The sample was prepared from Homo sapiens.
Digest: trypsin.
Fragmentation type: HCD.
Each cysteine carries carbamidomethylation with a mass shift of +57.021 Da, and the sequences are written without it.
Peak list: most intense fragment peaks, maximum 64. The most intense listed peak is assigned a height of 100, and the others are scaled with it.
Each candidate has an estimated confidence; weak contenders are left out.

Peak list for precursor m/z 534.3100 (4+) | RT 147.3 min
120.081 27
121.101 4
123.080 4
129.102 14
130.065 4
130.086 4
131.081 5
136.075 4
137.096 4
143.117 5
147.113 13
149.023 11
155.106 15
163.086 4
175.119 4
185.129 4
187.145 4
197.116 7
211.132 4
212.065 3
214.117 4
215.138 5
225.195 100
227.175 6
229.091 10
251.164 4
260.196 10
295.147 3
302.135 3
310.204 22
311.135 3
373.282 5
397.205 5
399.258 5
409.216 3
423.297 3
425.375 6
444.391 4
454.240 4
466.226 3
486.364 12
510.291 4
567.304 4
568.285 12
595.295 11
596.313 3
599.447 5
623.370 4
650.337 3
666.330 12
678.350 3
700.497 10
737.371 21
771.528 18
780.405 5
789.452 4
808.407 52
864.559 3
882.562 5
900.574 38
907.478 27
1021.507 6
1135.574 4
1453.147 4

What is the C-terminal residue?
K (lysine).

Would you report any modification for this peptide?
None.

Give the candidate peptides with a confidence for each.
SALHWAAAVNNVEATLLLLK
ID confidence: highly likely, 90%

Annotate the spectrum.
{"147.113": "y1", "260.196": "y2", "373.282": "y3", "187.145": "y3 2+", "486.364": "y4", "599.447": "y5", "700.497": "y6", "771.528": "y7", "900.574": "y8", "409.216": "b4", "595.295": "b5", "666.330": "b6", "737.371": "b7", "808.407": "b8", "907.478": "b9", "454.240": "b9 2+", "1021.507": "b10", "1135.574": "b11", "568.285": "b11 2+", "129.102": "y1-H2O", "130.086": "y1-NH3", "882.562": "y8-H2O", "131.081": "a2", "567.304": "a5", "185.129": "internal AL", "214.117": "internal VN", "215.138": "internal TL", "227.175": "internal LL", "229.091": "internal NN", "302.135": "internal EAT", "399.258": "internal ATLL"}

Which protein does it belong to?
Neurogenic locus notch homolog protein 2 (NOTCH2, Q04721), residues 1979 to 1998.

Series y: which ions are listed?
y1, y2, y3, y4, y5, y6, y7 and y8.

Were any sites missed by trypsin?
None present.

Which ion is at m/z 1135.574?
The peak at m/z 1135.574 is b11: the first 11 residues (SALHWAAAVNN), charge 1+.